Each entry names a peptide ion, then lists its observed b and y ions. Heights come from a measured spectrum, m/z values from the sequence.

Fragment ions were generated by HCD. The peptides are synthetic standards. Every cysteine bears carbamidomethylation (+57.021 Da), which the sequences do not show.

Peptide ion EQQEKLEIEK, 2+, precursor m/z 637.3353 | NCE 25
1016.562   999 y8
572.814   500 y9++
258.108   500 b2
147.113   500 y1

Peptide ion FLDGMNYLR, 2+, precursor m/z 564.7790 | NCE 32
981.482   150 y8
868.398   999 y7
753.371   370 y6
696.350   50 y5
565.309   110 y4
451.266   30 y3
376.187   30 b3
288.203   20 y2
261.160   90 b2
175.119   60 y1

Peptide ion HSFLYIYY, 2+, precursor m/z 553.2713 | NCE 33
924.461   50 b7
761.398   589 b6
648.314   999 b5
485.251   400 b4
372.167   160 b3
345.145   380 y2
225.098   190 b2
182.081   619 y1

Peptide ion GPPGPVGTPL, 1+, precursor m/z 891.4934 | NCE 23
834.472   70 y9
760.399   30 b9
737.419   330 y8
663.346   999 b8
640.366   30 y7
583.345   150 y6
562.298   190 b7
505.277   320 b6
406.208   20 b5
309.156   10 b4
252.134   10 b3
229.155   10 y2
155.081   20 b2

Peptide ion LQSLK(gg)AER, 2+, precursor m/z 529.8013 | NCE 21
884.484   70 b7
817.453   999 y6
730.421   80 y5
684.404   60 b5
617.337   130 y4
473.259   180 y7++
375.199   70 y3
329.182   70 b3
304.162   30 y2
242.150   519 b2
175.119   70 y1

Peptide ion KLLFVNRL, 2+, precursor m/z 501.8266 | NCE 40
874.551   400 y7
761.467   999 y6
648.383   799 y5
501.314   170 y4
402.246   70 y3
355.270   40 b3
288.203   30 y2
242.186   70 b2
132.102   10 y1

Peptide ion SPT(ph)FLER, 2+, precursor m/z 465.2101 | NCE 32
564.314   999 y4
421.694   440 y6++
417.246   739 y3
366.106   80 b3
304.162   220 y2
282.661   160 y4++
185.092   390 b2
175.119   310 y1

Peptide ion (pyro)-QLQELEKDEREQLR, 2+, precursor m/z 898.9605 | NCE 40
1509.718   20 b12
1381.659   10 b11
1252.617   20 b10
1096.516   10 b9
1073.570   10 y8
967.473   70 b8
945.475   20 y7
830.448   130 y6
755.363   10 b12++
724.351   10 b6
722.873   20 y11++
701.405   40 y5
658.352   130 y10++
626.812   10 b10++
601.810   40 y9++
595.309   30 b5
545.304   170 y4
537.289   160 y8++
482.225   400 b4
473.241   30 y7++
416.262   130 y3
353.182   999 b3
288.203   100 y2
225.123   240 b2
175.119   480 y1

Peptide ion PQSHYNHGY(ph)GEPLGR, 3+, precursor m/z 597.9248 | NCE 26
928.392   220 y8
847.857   100 y14++
783.828   999 y13++
740.312   210 y12++
675.749   200 b11++
671.782   170 y11++
628.341   180 y6
590.251   50 y10++
582.717   140 b9++
533.229   130 y9++
464.700   40 y8++
461.202   90 b8++
442.277   220 y4
432.691   120 b7++
313.151   40 b3
226.119   270 b2
175.119   50 y1

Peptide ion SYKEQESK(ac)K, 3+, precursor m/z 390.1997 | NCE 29
790.394   679 y6
661.352   230 y5
541.280   290 y8++
533.293   300 y4
459.748   999 y7++
404.250   549 y3
317.218   410 y2
251.103   80 b2
147.113   480 y1

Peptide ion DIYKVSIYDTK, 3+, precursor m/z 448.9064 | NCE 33
953.530   50 y8
825.435   719 y7
726.367   509 y6
706.377   210 b6
639.335   150 y5
619.345   80 b5
558.800   80 y9++
526.251   609 y4
520.277   20 b4
477.269   140 y8++
392.182   80 b3
363.187   360 y3
263.629   40 y4++
248.160   999 y2
229.118   170 b2
147.113   260 y1